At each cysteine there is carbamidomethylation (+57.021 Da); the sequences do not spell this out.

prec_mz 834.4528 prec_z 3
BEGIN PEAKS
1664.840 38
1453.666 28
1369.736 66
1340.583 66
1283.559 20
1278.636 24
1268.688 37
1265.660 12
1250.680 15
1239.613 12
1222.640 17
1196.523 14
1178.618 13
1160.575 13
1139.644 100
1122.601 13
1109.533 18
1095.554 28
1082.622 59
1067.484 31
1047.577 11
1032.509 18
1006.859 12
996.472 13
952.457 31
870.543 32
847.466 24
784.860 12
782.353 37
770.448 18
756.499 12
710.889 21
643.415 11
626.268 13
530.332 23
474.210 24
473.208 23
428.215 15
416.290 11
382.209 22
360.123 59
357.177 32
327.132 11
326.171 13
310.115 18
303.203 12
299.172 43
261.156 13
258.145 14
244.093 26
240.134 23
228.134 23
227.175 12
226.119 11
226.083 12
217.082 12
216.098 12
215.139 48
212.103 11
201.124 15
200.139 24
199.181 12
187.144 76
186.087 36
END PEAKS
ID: NINGLLIVPSNTAVAEAHNALNQK
Conf.: 0.60
Observed mass: 2500.337 Da
Fragment ions: 200.139 a2; 228.134 b2; 258.145 y2-NH3; 1095.554 y10; 1265.660 y12; 1664.840 y16

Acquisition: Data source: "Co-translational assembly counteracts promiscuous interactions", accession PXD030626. Sample source (organism): Saccharomyces cerevisiae. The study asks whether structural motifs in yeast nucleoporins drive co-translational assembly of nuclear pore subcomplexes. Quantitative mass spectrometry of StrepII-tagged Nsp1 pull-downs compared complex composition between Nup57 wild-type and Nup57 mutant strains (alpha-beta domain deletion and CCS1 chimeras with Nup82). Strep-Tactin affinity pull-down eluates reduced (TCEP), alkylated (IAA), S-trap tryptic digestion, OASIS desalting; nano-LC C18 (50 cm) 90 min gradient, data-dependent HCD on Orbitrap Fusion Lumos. Recorded for this sample: material: affinity pull-down eluate. Protease for the digest: trypsin. Spectra from Orbitrap Fusion Lumos. Peaks come from MaxQuant's processed lists, in which most multiply charged fragments are given as 1+.